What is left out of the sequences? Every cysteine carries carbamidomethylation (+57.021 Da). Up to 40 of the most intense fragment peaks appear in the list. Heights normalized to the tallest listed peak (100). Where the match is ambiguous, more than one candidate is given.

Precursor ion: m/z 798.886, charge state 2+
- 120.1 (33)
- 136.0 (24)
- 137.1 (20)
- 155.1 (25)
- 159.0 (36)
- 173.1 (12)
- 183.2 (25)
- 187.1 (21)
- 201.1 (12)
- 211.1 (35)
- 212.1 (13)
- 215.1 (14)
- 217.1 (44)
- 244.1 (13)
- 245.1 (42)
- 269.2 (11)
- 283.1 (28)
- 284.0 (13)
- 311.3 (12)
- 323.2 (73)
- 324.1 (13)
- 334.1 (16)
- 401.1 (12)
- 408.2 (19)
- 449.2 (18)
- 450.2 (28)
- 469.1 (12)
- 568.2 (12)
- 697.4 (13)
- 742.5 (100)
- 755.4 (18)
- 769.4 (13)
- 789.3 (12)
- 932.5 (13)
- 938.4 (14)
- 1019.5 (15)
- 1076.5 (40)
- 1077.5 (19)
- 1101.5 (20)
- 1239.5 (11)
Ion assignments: [(155.1, "y1 +K[Label:13C(6)15N(2)]"), (323.2, "y3 +PA"), (769.4, "y7"), (932.5, "y8 +Y"), (1019.5, "y9 +S"), (1076.5, "y10 +G"), (1239.5, "y11 +Y"), (742.5, "y13++ +PF"), (211.1, "b2 +IP"), (183.2, "a2"), (120.1, "imm F"), (136.0, "imm Y"), (1077.5, "y10 isotope")]
Top hit: IPFYGSYTETDPAK[Label:13C(6)15N(2)] (confidence 99%)
PTMs: a heavy SILAC label on K14
Monoisotopic mass: 1595.7599 Da
Protein: Signal recognition particle subunit SRP54 (SRP54, P20424)
Location: 165-178
Measured neutral mass: 1595.757 Da
Stretches of unproven order: T8-D11, P12-A13

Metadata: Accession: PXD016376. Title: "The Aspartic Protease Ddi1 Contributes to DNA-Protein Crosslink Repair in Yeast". The biological material was derived from Saccharomyces cerevisiae. Sample conditions: material: chromatin fraction. Digested with trypsin. How were the spectra acquired? On Orbitrap Fusion, using HCD. Expect fragment mass errors of up to 0.5 m/z.